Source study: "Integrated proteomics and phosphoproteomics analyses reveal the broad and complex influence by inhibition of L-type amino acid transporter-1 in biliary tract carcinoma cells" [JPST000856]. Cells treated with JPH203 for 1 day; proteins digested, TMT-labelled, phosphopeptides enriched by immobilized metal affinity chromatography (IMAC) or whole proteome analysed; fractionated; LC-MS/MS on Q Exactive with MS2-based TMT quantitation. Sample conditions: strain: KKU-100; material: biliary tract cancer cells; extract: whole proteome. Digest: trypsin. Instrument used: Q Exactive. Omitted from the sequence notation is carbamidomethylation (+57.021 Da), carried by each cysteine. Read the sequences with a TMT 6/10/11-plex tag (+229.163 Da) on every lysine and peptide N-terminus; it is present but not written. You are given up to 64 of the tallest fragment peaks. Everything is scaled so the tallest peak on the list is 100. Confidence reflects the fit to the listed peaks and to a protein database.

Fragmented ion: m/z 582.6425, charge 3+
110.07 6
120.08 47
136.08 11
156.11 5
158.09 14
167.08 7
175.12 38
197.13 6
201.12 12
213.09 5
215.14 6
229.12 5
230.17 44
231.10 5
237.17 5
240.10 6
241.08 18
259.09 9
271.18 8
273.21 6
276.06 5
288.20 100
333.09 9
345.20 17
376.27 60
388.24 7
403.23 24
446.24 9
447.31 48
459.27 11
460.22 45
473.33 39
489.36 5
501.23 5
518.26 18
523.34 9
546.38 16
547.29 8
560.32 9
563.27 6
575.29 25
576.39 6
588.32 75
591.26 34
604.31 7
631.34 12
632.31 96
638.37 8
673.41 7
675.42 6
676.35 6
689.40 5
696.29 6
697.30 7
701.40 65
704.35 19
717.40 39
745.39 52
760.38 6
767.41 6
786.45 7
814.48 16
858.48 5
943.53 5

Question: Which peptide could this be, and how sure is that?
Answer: DTEGLIQEIN(deam)DLR 99%

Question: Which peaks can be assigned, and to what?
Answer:
y1-NH3	158.09
y1	175.12
cleaved tag	230.17
y2-NH3	271.18
y2	288.20
b1	345.20
y3	403.23
b2	446.24
y4-NH3	501.23
y4	518.26
a3	547.29
b3	575.29
a4	604.31
y5	631.34
b4	632.31
a5	717.40
b5	745.39
y6	760.38
b6	858.48

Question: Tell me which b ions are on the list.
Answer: b1, b2, b3, b4, b5 and b6.

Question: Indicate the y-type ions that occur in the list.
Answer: y1, y2, y3, y4, y5 and y6.

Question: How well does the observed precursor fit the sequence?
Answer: Expected m/z 582.6421; deviation +0.6 ppm.